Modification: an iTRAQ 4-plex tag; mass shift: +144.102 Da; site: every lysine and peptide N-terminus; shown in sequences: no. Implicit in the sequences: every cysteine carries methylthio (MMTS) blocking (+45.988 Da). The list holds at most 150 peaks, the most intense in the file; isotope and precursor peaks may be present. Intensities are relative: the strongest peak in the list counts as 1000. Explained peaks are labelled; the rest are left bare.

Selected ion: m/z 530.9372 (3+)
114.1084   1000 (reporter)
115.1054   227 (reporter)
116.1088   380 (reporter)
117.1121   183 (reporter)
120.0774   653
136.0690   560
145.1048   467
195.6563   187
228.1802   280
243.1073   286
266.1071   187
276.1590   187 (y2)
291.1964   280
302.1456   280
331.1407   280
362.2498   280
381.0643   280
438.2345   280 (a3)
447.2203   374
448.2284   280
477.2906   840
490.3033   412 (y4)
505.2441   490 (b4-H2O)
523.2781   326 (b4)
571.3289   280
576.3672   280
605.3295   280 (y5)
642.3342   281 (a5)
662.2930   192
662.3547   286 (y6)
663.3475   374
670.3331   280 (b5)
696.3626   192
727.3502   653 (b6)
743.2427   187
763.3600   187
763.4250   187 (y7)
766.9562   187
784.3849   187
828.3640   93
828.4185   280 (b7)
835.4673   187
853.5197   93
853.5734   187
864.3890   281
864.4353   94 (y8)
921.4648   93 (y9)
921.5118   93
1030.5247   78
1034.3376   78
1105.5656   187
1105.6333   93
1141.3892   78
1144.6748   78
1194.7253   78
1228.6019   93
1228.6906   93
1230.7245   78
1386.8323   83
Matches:
* SFSGFGTTGDLTTR [high]
Modified residues: only the fixed ones; Matched intensity: 38%; Observed mass: 1589.790 Da; Residues whose order the peaks leave open: S1-G4, L11-T12, T13-R14

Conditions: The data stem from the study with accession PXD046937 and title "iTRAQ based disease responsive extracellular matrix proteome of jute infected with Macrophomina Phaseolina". Source organism: Corchorus olitorius. The proteins were cleaved with trypsin. Spectrometer: TripleTOF 6600.